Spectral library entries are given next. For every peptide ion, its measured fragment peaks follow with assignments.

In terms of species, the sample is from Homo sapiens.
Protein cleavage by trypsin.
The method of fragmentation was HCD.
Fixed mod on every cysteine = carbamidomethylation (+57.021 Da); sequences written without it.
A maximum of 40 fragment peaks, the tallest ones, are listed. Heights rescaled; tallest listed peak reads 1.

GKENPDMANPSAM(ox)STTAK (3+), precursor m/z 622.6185
#1 129.1020;0.75 [y1-H2O]
#2 130.0860;0.41 [y1-NH3]
#3 147.1126;0.36 [y1]
#4 157.0970;0.28 [PS-CO internal]
#5 175.1075;0.40 [TT-CO internal]
#6 185.0918;0.32 [PS internal]
#7 186.1234;0.30 [b2]
#8 203.1023;0.23 [TT internal]
#9 213.0865;0.30 [PD internal]
#10 218.1494;0.17 [y2]
#11 234.1444;0.20
#12 265.0815;0.19
#13 321.1469;0.17 [b6++]
#14 344.1266;0.27 [PDM internal]
#15 412.1818;0.22 [b4-NH3]
#16 415.1633;0.18 [PDMA internal]
#17 423.2212;0.24 [y9-CH4SO++]
#18 429.2079;0.48 [b4]
#19 455.2200;1.00 [y9++]
#20 484.2863;0.22
#21 507.2760;0.37 [y5]
#22 529.2062;0.23 [PDMAN internal]
#23 590.3134;0.20 [y6-CH4SO]
#24 599.3138;0.18
#25 641.2874;0.72 [b6]
#26 654.3119;0.22 [y6]
#27 661.3498;0.52 [y7-CH4SO]
#28 698.3818;0.22
#29 725.3483;0.65 [y7]
#30 748.3818;0.42 [y8-CH4SO]
#31 772.3285;0.45 [b7]
#32 799.4302;0.33
#33 812.3802;0.60 [y8]
#34 843.3653;0.51 [b8]
#35 845.4344;0.74 [y9-CH4SO]
#36 870.4653;0.21
#37 891.4211;0.18 [y9-H2O]
#38 909.4330;0.89 [y9]
#39 957.4077;0.42 [b9]
#40 1041.5082;0.33
Assignment confidence: very strong, 99%

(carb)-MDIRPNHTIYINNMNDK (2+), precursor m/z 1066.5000
#1 129.1025;0.03 [y1-H2O]
#2 147.1131;0.03 [y1]
#3 227.1758;0.04
#4 253.1661;0.08
#5 270.1936;0.03 [IR internal]
#6 376.1841;0.10 [y3]
#7 452.2885;0.02
#8 482.2736;0.38 [DIRP internal]
#9 507.2251;0.08 [y4]
#10 558.2731;0.19
#11 621.2670;0.18 [y5]
#12 630.3101;0.17
#13 717.3408;0.10
#14 735.3141;0.12 [y6]
#15 736.2982;0.07
#16 770.3525;1.00 [b6]
#17 833.4656;0.02
#18 848.3976;0.04 [y7]
#19 849.3902;0.03
#20 907.4100;0.06 [b7]
#21 922.4631;0.29
#22 993.4547;0.10 [b16++]
#23 998.5140;0.03
#24 1008.4515;0.03
#25 1011.4617;0.09 [y8]
#26 1012.4551;0.11
#27 1049.4984;0.02
#28 1057.4995;0.15 [precursor-H2O++]
#29 1058.4832;0.12
#30 1120.5618;0.06
#31 1121.5519;0.08 [b9]
#32 1174.3049;0.02
#33 1284.6097;0.06 [b10]
#34 1285.5959;0.03
#35 1345.6318;0.06 [y11-NH3]
#36 1362.6561;0.47 [y11]
#37 1364.6731;0.03
#38 1397.7046;0.07 [b11]
#39 1511.7288;0.08 [b12]
#40 1574.7340;0.07
Assignment confidence: strong, 90%

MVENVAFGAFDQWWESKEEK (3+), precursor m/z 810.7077
#1 101.0715;0.11 [Q immonium]
#2 102.0555;0.16 [E immonium]
#3 104.0534;0.27 [M immonium]
#4 120.0811;0.54 [F immonium]
#5 129.1025;0.19 [y1-H2O]
#6 136.0759;0.17
#7 147.1130;0.15 [y1]
#8 158.1000;0.30
#9 159.0920;0.13 [W immonium]
#10 175.1192;0.14
#11 201.1237;0.24 [VE-CO internal]
#12 203.1215;1.00 [a2]
#13 229.1187;0.18 [VE internal]
#14 231.1166;0.38 [b2]
#15 240.0983;0.23
#16 244.0932;0.23 [EN internal]
#17 258.1448;0.11 [y2-H2O]
#18 276.1359;0.16 [AFG internal]
#19 276.1539;0.14 [y2]
#20 311.1714;0.13
#21 312.1772;0.19
#22 343.1611;0.19 [VEN internal]
#23 360.1586;0.11 [b3]
#24 474.2014;0.14 [b4]
#25 620.3260;0.20 [y5]
#26 737.3711;0.26
#27 749.3676;0.15 [y6]
#28 808.4070;0.30
#29 820.3708;0.17 [y13++]
#30 879.4438;0.16
#31 893.9062;0.23 [y14++]
#32 929.4264;0.33 [y15++]
#33 935.4471;0.18 [y7]
#34 980.4827;0.14
#35 1054.4531;0.12
#36 1101.0017;0.13
#37 1121.5286;0.12 [y8]
#38 1168.5140;0.13
#39 1511.6761;0.11 [y11]
#40 1639.7344;0.11 [y13]
Assignment confidence: very strong, 99%

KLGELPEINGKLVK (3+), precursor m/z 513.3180
#1 120.0815;0.13
#2 129.1030;1.00 [y1-H2O]
#3 130.0870;0.32 [y1-NH3]
#4 136.0763;0.11
#5 147.1135;0.29 [y1]
#6 171.1136;0.14 [LG internal]
#7 173.1299;0.13
#8 175.1205;0.11
#9 187.0721;0.13 [GE internal]
#10 197.1661;0.20
#11 199.1083;0.15 [PE-CO internal]
#12 199.1812;0.07
#13 227.1036;0.42 [PE internal]
#14 283.1406;0.15
#15 300.1566;0.39 [LGE internal]
#16 340.1881;0.10 [ELP internal]
#17 359.2660;0.15 [y3]
#18 365.2198;0.07
#19 395.2420;0.14
#20 396.2264;0.11
#21 398.2785;0.09 [GKLV internal]
#22 413.2497;0.24 [INGK internal]
#23 428.2519;0.09 [b4]
#24 499.3076;0.19 [y9++]
#25 523.3265;0.13 [b5-H2O]
#26 524.3125;0.15 [b5-NH3]
#27 541.3368;0.72 [b5]
#28 544.3845;0.28 [y5]
#29 639.3423;0.11
#30 641.4007;0.13 [y6-NH3]
#31 658.4281;0.56 [y6]
#32 734.4292;0.10
#33 739.4380;0.10 [a7]
#34 752.4357;0.08
#35 754.4728;0.08
#36 767.4333;0.54 [b7]
#37 771.5118;0.27 [y7]
#38 851.5046;0.11
#39 900.5602;0.09 [y8]
#40 997.6110;0.40 [y9]
Assignment confidence: very strong, 99%